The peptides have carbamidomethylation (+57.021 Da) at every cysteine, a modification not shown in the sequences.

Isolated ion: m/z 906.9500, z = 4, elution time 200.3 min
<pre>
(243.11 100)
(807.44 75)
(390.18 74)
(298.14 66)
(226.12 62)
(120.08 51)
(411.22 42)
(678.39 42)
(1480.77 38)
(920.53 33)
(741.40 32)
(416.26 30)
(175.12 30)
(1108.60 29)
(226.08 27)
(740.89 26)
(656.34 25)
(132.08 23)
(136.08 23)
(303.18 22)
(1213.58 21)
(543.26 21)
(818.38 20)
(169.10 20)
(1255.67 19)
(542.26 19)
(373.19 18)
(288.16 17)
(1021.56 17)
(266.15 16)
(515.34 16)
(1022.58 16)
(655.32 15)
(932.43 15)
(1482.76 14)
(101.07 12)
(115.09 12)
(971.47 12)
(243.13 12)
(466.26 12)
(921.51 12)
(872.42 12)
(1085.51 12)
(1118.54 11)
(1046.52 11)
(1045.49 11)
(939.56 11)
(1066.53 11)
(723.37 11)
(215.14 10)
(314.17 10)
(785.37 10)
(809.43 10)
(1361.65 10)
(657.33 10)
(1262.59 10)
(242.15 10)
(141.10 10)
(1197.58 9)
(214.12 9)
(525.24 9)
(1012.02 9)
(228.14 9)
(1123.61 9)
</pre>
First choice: NQFPPAYGGISEVNQPAELMPQFSTIEYVIQR via the M+1 peak
Confidence: leaning
Other contenders: NQFPPAYGGISEVN[Deamidated]QPAELMPQFSTIEYVIQR, doubtful
Fragment annotation (top candidate):
101.07: Imm-Q
120.08: Imm-F
136.08: Imm-Y
141.10: internal PA-CO
169.10: internal PA
175.12: y1+
214.12: internal VN
215.14: internal TI
226.08: b2-NH3+
226.12: internal QP
228.14: internal GGI
242.15: internal IQ
243.11: b2+
243.13: internal EL
266.15: internal PPA
298.14: internal PAE
303.18: y2+
314.17: internal AEL
373.19: internal QFP
390.18: b3+
411.22: internal PAEL
416.26: y3+
542.26: internal PAELM
543.26: internal PPAYGG
655.32: b6+
678.39: y5+
740.89: y12++
741.40: y12++ M+1
807.44: y6+
818.38: b7+
920.53: y7+
932.43: b9+
1021.56: y8+
1108.60: y9+
1255.67: y10+
1480.77: y12+

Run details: The sample was taken from Homo sapiens. Digestion was done with trypsin. Fragmentation was carried out by HCD.